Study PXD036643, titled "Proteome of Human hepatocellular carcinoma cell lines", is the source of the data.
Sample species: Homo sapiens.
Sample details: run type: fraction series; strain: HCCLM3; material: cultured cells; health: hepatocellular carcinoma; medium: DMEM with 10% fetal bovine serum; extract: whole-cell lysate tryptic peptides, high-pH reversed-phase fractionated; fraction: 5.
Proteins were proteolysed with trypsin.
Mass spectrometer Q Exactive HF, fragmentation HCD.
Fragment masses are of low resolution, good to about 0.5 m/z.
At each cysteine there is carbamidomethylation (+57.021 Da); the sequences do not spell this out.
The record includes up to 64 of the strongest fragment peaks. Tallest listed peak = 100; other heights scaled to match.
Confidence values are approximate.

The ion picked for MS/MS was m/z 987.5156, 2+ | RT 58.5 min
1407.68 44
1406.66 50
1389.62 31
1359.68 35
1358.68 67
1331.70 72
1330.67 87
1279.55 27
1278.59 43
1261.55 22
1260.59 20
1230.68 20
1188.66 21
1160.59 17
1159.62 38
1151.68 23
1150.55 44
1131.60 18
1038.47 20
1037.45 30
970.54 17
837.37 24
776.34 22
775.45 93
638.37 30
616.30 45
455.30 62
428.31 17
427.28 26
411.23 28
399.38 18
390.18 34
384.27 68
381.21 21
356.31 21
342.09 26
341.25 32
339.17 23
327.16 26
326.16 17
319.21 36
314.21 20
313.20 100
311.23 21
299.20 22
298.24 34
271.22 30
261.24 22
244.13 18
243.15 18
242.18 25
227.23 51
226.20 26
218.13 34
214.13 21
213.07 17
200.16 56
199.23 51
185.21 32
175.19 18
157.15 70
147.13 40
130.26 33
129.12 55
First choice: ALQAAIQQLAEAQPEATAK, carrying a sodium ion in place of a proton (+21.982 Da) at an undetermined site [90%]
Protein: Stalled ribosome sensor GCN1 (GCN1, Q92616); Protein positions: 69-87; Organism: Homo sapiens; Measured neutral mass: 1973.017 Da
Peak identities:
b(3)	313.20
a(2)	157.15
b(4)	384.27
b(13)	1358.68
b(5)	455.30
y(2)-H2O	200.16
y(1)-H2O	129.12
y(13)	1406.66
y(6)	616.30
y(13) isotope	1407.68
y(11)	1150.55
y(12)	1278.59
y(1)	147.13
b(11)	1159.62
y(3)	319.21
b(13) isotope	1359.68
y(4)	390.18
y(2)	218.13
b(2)	185.21
y(10)	1037.45
y(12) isotope	1279.55
a(5)	427.28
y(11) isotope	1151.68
y(12)-NH3	1261.55
b(12)	1230.68
y(12)-H2O	1260.59
y(10) isotope	1038.47
a(11)	1131.60
b(11) isotope	1160.59